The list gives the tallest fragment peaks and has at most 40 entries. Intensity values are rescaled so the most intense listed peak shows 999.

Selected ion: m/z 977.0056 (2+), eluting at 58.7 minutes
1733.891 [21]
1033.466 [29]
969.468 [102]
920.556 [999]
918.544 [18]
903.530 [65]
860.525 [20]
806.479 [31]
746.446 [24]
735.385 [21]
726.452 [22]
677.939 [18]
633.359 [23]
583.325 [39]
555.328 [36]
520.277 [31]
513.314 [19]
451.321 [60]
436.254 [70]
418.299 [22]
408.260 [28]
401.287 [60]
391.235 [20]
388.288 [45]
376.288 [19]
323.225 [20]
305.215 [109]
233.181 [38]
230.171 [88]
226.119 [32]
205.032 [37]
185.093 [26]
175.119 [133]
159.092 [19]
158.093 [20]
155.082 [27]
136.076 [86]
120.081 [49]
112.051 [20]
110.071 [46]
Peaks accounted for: 175.119 [y1+]; 401.287 [y3+]; 726.452 [y6+]; 920.556 [y8+]; 436.254 [b1+]; 583.325 [b2+]; 1033.466 [b6+]; 158.093 [y1-NH3+]; 806.479 [y7-NH3+]; 903.530 [y8-NH3+]; 969.468 [b6-CH4SO+]; 408.260 [a1+]; 555.328 [a2+]; 391.235 [internal PPPV]; 520.277 [internal PPPVE]; 633.359 [internal PPPVEL]; 120.081 [immonium F]; 305.215 [whole tag]
Candidate: (+304.21)-MFTSM(+15.99)DPPPVELIR
Confidence: high, 90%
Modified residues: a TMTpro tag on the N-terminus and oxidation on M5
Chemical formula: C81[13C]7H142N18[15N]2O25S2
Matched intensity: 72%
Bond coverage: 6 of 13
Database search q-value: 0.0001
Protein's organism: Homo sapiens
Precursor neutral mass: 1951.997 Da
Order not shown by the fragments: T3-D6, P9-E11

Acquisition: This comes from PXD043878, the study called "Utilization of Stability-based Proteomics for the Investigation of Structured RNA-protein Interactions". Sample from Homo sapiens. Conditions of this sample: strain: LNCaP; material: nuclear lysate. Proteins were cut into peptides with trypsin. The fragmentation method was HCD, and the measurements were made on Orbitrap Exploris 480.